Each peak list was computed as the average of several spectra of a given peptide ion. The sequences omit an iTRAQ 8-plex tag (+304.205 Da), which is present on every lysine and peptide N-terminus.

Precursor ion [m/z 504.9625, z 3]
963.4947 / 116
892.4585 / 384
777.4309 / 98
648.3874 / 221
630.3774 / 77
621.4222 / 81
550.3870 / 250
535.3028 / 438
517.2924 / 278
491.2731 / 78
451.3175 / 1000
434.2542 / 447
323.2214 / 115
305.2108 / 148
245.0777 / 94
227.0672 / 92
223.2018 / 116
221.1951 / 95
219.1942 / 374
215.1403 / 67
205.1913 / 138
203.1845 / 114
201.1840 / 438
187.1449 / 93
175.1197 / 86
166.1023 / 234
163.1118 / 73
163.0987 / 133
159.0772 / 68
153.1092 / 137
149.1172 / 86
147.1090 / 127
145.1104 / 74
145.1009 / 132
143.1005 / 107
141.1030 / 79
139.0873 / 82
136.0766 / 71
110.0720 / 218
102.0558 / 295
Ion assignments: [(451.3175, "y_1"), (550.3870, "y_2"), (621.4222, "y_3"), (434.2542, "b_1"), (535.3028, "b_2"), (648.3874, "b_3"), (777.4309, "b_4"), (892.4585, "b_5"), (963.4947, "b_6"), (517.2924, "b_2-H2O"), (630.3774, "b_3-H2O"), (187.1449, "internal-TL-CO"), (215.1403, "internal-TL"), (227.0672, "internal-ED-H2O"), (245.0777, "internal-ED"), (102.0558, "E immonium"), (305.2108, "tag ion")]
Possible sequences:
1. ETLEDAVK: very high, 99%
Monoisotopic mass: 1511.8656 Da
Share of listed intensity explained: 57%
Bonds covered: 7 of 7
Organism: Escherichia coli

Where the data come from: Organism: Escherichia coli. The spectra were recorded with HCD fragmentation.